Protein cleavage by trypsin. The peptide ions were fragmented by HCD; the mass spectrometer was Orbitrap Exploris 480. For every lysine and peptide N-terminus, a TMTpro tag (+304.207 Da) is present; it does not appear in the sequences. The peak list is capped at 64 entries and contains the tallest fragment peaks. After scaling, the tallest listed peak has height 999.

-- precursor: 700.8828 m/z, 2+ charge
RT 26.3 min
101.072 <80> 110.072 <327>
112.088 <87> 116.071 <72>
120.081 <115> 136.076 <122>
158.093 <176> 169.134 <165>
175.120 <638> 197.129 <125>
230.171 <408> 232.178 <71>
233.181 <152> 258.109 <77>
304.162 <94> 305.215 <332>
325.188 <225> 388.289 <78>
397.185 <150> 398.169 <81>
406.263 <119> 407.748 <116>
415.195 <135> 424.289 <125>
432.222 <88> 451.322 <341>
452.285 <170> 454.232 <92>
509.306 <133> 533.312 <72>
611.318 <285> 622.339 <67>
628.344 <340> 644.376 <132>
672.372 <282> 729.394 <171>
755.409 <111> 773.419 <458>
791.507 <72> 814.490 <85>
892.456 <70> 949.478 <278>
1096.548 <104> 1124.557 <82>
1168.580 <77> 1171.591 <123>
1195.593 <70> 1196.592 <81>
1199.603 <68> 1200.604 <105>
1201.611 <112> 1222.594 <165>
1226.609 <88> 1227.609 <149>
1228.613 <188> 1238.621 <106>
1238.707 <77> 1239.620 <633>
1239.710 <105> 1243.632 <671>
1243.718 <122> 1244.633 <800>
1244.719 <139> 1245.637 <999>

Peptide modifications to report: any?
No, none to report.

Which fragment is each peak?
175.120 is y1; 304.162 is y2; 432.222 is y3; 628.344 is y5; 729.394 is y6; 892.456 is y7; 949.478 is y8; 452.285 is b1; 509.306 is b2; 672.372 is b3; 773.419 is b4; 158.093 is y1-NH3; 415.195 is y3-NH3; 611.318 is y5-NH3; 755.409 is b4-H2O; 424.289 is a1; 644.376 is a3; 325.188 is internal PVQ; 454.232 is internal PVQE; 101.072 is Q immonium; 112.088 is R-NH3 immonium; 120.081 is F immonium; 136.076 is Y immonium; 305.215 is whole tag

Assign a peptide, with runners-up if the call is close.
FGYTPVQER
Reliability: 99%

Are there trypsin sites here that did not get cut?
The peptide contains none.

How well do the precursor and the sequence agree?
The error is +6.4 ppm, given a calculated m/z of 700.8783.